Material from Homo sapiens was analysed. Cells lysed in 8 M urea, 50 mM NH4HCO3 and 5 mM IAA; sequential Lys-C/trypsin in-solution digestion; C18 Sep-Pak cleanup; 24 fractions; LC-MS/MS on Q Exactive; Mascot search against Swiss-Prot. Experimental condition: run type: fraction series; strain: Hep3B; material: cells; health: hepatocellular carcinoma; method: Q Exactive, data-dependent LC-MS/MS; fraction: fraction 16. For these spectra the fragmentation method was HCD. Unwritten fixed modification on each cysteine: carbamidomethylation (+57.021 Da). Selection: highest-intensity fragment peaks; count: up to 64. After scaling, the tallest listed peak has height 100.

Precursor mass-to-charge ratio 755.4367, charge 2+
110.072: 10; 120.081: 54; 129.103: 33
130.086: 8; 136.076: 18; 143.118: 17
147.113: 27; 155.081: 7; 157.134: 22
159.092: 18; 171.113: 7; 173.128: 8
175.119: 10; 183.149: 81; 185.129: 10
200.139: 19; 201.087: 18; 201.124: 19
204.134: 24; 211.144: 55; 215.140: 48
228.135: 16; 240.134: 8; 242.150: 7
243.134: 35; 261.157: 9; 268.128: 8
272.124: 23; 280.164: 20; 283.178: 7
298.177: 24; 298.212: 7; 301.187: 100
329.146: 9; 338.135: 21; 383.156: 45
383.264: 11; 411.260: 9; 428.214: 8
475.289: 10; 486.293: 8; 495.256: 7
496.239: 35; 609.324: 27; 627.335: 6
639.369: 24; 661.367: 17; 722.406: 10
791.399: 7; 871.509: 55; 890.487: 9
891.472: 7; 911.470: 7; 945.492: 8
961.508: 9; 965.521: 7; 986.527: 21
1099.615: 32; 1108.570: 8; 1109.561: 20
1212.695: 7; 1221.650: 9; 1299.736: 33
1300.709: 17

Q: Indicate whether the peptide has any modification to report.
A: The answer is no.

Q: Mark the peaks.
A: 147.113 -> y1, 261.157 -> y2, 475.289 -> y4, 661.367 -> y5, 871.509 -> y7, 986.527 -> y8, 1099.615 -> y9, 1212.695 -> y10, 1299.736 -> y11, 211.144 -> b2, 298.177 -> b3, 411.260 -> b4, 639.369 -> b6, 129.103 -> y1-H2O, 130.086 -> y1-NH3, 280.164 -> b3-H2O, 183.149 -> a2, 383.264 -> a4, 159.092 -> immonium W

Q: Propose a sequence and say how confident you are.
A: {"PLSLLDPLWTLNK": "secure, 99%"}

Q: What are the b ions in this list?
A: b2, b3, b4 and b6.